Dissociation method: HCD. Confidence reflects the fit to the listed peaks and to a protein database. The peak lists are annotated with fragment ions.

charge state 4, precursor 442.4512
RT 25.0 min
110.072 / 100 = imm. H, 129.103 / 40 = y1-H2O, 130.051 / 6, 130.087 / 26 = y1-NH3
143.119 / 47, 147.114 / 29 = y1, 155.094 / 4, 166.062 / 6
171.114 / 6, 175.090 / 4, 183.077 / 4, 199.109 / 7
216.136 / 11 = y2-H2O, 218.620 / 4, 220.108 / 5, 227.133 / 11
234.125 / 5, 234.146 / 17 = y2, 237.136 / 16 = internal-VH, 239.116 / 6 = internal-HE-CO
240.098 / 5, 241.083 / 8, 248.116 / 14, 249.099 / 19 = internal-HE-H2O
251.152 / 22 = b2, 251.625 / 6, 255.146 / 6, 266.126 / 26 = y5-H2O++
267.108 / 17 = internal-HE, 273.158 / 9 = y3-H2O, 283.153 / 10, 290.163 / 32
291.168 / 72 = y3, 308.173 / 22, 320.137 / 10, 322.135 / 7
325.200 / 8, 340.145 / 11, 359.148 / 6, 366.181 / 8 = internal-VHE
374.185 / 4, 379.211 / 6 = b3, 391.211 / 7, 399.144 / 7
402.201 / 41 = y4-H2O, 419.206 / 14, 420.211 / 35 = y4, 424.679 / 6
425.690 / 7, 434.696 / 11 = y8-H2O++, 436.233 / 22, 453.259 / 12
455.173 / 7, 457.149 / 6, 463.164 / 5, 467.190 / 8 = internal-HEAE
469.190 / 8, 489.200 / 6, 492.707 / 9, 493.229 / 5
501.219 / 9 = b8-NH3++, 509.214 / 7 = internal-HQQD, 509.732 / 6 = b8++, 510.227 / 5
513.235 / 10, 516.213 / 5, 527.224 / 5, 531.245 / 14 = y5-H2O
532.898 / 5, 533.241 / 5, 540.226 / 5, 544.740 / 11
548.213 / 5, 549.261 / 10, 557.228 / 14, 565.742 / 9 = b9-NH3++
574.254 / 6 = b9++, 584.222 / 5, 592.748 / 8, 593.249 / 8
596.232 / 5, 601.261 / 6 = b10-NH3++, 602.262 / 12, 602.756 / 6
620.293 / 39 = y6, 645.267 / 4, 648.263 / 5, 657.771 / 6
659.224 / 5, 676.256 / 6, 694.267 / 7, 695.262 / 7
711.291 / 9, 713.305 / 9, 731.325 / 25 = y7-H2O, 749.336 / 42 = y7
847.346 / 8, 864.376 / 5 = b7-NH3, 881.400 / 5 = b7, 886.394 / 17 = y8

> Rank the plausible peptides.
LHQQDC[Carbamidomethyl]VHEAEEGSK (confident)

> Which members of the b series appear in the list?
b2, b3, b7, b8 and b9.